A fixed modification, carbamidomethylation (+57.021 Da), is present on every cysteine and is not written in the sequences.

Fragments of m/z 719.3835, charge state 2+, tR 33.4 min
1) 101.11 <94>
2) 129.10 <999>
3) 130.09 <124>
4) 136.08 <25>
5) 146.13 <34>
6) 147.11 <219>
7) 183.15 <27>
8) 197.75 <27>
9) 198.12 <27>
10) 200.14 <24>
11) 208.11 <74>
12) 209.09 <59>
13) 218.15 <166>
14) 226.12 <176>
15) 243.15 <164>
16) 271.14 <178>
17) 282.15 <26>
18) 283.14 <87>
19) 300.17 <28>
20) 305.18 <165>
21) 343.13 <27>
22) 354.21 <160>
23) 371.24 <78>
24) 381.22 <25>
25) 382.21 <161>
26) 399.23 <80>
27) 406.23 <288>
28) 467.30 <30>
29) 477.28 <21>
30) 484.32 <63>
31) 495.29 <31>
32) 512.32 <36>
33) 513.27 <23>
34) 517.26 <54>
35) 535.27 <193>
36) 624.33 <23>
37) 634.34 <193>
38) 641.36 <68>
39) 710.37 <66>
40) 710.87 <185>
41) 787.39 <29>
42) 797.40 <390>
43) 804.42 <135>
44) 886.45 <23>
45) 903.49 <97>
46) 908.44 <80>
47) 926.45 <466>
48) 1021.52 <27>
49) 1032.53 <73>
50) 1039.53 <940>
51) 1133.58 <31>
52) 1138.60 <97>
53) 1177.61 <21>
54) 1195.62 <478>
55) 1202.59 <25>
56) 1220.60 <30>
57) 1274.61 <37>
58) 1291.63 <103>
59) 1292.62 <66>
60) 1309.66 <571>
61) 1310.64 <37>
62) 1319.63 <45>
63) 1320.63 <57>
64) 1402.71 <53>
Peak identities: {"y1 +K": 147.11, "y2 +A": 218.15, "y3 +S": 305.18, "y4 +T": 406.23, "y5 +E": 535.27, "y6 +V": 634.34, "y7 +Y": 797.40, "y8 +E": 926.45, "y9 +L": 1039.53, "y10 +V": 1138.60, "y11 +G": 1195.62, "y12 +N": 1309.66, "b2 +KN": 243.15, "b3 +G": 300.17, "b4 +V": 399.23, "b5 +L": 512.32, "b6 +E": 641.36, "b7 +Y": 804.42, "b8 +V": 903.49, "b9 +E": 1032.53, "b10 +T": 1133.58, "b12 +SA": 1291.63, "y1-H2O": 129.10, "y1-NH3": 130.09, "y2-H2O": 200.14, "y5-H2O": 517.26, "y8-H2O": 908.44, "y9-H2O": 1021.52, "y11-H2O": 1177.61, "y12-NH3": 1292.62, "b2-NH3": 226.12, "b3-H2O": 282.15, "b3-NH3": 283.14, "b4-H2O": 381.22, "b4-NH3": 382.21, "b5-NH3": 495.29, "b6-NH3": 624.33, "b7-NH3": 787.39, "b8-NH3": 886.45, "b11-H2O": 1202.59, "b12-NH3": 1274.61, "a1": 101.11, "a4": 371.24, "a5": 484.32, "precursor-H2O++": 710.37, "precursor-NH3++": 710.87, "int. NGV": 271.14, "imm(Y)": 136.08}
Call: KNGVLEYVETSAK
ID confidence: 0.99
Other possibilities: nothing close
PTMs: none; Backbone bonds with an ion: 12 of 12; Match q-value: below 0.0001; Source protein: Uncharacterized protein (SMACR_02376, A0A8S8ZSM3); Precursor neutral mass: 1436.752 Da; Residues the ladder does not order: none

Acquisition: Source species: Sordaria macrospora. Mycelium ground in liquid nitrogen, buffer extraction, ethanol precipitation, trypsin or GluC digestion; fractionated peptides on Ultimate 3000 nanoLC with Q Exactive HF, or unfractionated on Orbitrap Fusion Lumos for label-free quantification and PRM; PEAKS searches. Conditions of this sample: strain: R19027 (wild type); genotype: wild type; genome: PRJNA391581; material: mycelium; time: 7 days; medium: BMM liquid medium; method: trypsin digestion, pH 8. Digestion was done with trypsin.